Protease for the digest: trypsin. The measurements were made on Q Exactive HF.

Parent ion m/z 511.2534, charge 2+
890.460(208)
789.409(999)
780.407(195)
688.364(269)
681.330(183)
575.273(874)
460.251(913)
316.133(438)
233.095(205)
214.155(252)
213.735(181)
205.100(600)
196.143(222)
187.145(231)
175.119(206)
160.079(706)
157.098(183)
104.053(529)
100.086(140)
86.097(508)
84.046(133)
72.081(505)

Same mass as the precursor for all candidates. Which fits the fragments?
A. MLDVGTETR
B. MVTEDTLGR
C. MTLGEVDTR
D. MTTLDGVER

Candidate D: MTTLDGVER.

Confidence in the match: 0.99
Fragment ions:
* 72.081 = imm(V)
* 84.046 = imm(E-H2O)
* 86.097 = imm(L/I)
* 104.053 = imm(M)
* 157.098 = internal GV
* 175.119 = y1
* 205.100 = a2
* 233.095 = b2
* 316.133 = b3-H2O
* 460.251 = y4
* 575.273 = y5
* 688.364 = y6
* 789.409 = y7
* 890.460 = y8